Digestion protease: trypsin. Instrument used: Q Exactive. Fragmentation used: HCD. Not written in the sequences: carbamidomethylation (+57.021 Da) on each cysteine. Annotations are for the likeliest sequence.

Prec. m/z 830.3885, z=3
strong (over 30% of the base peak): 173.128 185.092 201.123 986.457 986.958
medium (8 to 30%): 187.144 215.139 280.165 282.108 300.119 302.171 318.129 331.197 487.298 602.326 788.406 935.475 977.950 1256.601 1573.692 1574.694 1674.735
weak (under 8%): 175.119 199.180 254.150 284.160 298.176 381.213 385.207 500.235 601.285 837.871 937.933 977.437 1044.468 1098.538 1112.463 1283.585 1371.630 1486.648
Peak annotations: a2 = 173.13, internal PS = 185.09, internal IT-CO = 187.14, b2 = 201.12, internal IT = 215.14, internal PSL-H2O = 280.17, internal DPS-H2O = 282.11, b3-H2O = 284.16, internal PSL = 298.18, internal DPS = 300.12, b3 = 302.17, internal TTD = 318.13, y3 = 331.20, b4-H2O = 385.21, y4 = 487.30, b5-H2O = 500.24, internal PSLTSD = 601.29, y5 = 602.33, y6 = 788.41, y14^2 = 837.87, y7 = 935.48, y16^2 = 937.93, y17-NH3^2 = 977.95, y17^2 = 986.46, y17^2 iso1 = 986.96, y8 = 1098.54, y10 = 1256.60, y11 = 1371.63, y12 = 1486.65, y13 = 1573.69, y13 iso1 = 1574.69, y14 = 1674.74
Peptide matches:
1. SITTDPSLTSDDGTYFWDRPSK | 99%
Mods: none
Formula: C109H161N27O40
Calculated monoisotopic mass: 2488.1394 Da
Error: +1.7 ppm
Bond coverage: 15 of 21
Measured neutral mass: 2488.144 Da